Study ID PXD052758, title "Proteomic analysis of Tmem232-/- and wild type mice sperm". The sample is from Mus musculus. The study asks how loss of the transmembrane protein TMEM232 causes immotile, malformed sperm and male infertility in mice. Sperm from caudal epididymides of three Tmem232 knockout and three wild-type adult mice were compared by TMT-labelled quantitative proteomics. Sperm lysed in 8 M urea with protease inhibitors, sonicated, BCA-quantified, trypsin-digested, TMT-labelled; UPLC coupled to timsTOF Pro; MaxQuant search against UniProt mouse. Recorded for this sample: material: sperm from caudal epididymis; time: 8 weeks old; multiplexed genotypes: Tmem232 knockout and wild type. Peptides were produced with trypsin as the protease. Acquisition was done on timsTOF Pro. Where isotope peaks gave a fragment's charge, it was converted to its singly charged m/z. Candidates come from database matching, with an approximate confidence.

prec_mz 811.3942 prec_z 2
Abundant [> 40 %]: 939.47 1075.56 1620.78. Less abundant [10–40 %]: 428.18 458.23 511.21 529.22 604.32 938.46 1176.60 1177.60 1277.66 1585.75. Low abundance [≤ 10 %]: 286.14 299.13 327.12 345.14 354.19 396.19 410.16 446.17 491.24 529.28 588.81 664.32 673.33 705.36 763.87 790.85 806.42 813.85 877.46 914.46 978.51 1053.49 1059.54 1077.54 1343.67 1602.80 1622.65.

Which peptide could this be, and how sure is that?
DQTTTPTATTIGMQR
Assignment confidence: 0.99
Not ruled out: none in contention

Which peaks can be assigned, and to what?
491.24 = y4 | 604.32 = y5 | 806.42 = y7 | 877.46 = y8 | 978.51 = y9 | 1075.56 = y10 | 1176.60 = y11 | 588.81 = y11^2 | 1277.66 = y12 | 345.14 = b3 | 529.28 = y10-H2O^2 | 428.18 = b4-H2O | 529.22 = b5-H2O

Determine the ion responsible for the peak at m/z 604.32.
The annotation at m/z 604.32 is y5, which stands for the last 5 residues (IGMQR), charge 1+.